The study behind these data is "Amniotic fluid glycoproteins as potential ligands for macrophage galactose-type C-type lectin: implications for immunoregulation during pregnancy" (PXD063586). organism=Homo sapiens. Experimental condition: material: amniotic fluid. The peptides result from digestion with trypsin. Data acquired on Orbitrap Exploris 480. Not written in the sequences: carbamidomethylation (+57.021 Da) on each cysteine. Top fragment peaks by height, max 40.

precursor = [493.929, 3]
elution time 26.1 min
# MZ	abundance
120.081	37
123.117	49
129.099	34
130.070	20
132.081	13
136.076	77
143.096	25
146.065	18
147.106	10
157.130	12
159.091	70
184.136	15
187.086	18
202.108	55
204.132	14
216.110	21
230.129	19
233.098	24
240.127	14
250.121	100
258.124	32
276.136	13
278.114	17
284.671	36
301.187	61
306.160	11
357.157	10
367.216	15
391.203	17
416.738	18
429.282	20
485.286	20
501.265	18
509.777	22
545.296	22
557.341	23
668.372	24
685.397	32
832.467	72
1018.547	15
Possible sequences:
  NYLAWFQQKPGK, probability 0.99
Chemical formula: C71H102N18O17; Calculated mass: 1478.7670 Da; Observed mass: 1478.765 Da; Peptide ends: one end was not made by the enzyme; Residues the ladder does not order: N1-Y2, G11-K12
Fragment matches:
120.081 → F immonium
136.076 → Y immonium
159.091 → W immonium
204.132 → y2
230.129 → AW-28 internal
250.121 → a2
258.124 → AW internal
276.136 → FQ internal
278.114 → b2
301.187 → y3
416.738 → y7(2+)
429.282 → y4
501.265 → y8-17(2+)
509.777 → y8(2+)
545.296 → y9(2+)
557.341 → y5
668.372 → y6-17
685.397 → y6
832.467 → y7
1018.547 → y8